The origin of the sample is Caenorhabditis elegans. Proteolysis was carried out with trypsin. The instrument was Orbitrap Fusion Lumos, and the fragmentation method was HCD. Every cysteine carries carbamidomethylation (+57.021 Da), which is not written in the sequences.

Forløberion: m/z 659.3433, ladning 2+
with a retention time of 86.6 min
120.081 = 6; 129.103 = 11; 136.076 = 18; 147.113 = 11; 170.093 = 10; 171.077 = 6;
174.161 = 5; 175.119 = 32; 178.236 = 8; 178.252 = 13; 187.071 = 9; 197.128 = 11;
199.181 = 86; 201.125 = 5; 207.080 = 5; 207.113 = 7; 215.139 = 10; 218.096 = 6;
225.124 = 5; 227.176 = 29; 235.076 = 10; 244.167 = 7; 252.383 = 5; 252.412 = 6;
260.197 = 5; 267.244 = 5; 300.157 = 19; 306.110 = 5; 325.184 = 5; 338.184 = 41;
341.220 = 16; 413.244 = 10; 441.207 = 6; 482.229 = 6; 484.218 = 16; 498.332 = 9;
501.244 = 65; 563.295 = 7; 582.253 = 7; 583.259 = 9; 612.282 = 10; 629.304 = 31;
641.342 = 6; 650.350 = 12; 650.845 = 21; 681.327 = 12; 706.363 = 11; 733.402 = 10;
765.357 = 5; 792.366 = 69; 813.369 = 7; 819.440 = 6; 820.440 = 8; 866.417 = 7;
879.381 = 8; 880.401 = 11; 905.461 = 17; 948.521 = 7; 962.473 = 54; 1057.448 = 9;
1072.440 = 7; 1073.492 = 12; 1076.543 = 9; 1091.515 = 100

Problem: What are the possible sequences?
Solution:
1. LIEGLYQPNDR [99%]

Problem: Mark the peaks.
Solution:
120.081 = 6 [unknown]; 129.103 = 11 [unknown]; 136.076 = 18 [imm(Y)]; 147.113 = 11 [unknown]; 170.093 = 10 [unknown]; 171.077 = 6 [unknown];
174.161 = 5 [unknown]; 175.119 = 32 [y1]; 178.236 = 8 [unknown]; 178.252 = 13 [unknown]; 187.071 = 9 [int(EG)]; 197.128 = 11 [unknown];
199.181 = 86 [a2]; 201.125 = 5 [unknown]; 207.080 = 5 [unknown]; 207.113 = 7 [unknown]; 215.139 = 10 [unknown]; 218.096 = 6 [unknown];
225.124 = 5 [unknown]; 227.176 = 29 [b2]; 235.076 = 10 [unknown]; 244.167 = 7 [unknown]; 252.383 = 5 [unknown]; 252.412 = 6 [unknown];
260.197 = 5 [unknown]; 267.244 = 5 [unknown]; 300.157 = 19 [int(IEG)]; 306.110 = 5 [unknown]; 325.184 = 5 [unknown]; 338.184 = 41 [unknown];
341.220 = 16 [unknown]; 413.244 = 10 [b4]; 441.207 = 6 [unknown]; 482.229 = 6 [unknown]; 484.218 = 16 [y4-NH3]; 498.332 = 9 [unknown];
501.244 = 65 [y4]; 563.295 = 7 [unknown]; 582.253 = 7 [unknown]; 583.259 = 9 [unknown]; 612.282 = 10 [y5-NH3]; 629.304 = 31 [y5];
641.342 = 6 [unknown]; 650.350 = 12 [unknown]; 650.845 = 21 [unknown]; 681.327 = 12 [unknown]; 706.363 = 11 [unknown]; 733.402 = 10 [unknown];
765.357 = 5 [unknown]; 792.366 = 69 [y6]; 813.369 = 7 [unknown]; 819.440 = 6 [unknown]; 820.440 = 8 [unknown]; 866.417 = 7 [unknown];
879.381 = 8 [unknown]; 880.401 = 11 [unknown]; 905.461 = 17 [unknown]; 948.521 = 7 [unknown]; 962.473 = 54 [y8]; 1057.448 = 9 [unknown];
1072.440 = 7 [unknown]; 1073.492 = 12 [unknown]; 1076.543 = 9 [unknown]; 1091.515 = 100 [y9]

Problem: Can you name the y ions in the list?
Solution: y1, y4, y5, y6, y8 and y9.

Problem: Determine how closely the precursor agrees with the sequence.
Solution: The calculated m/z is 659.3435, so the error is -0.3 ppm.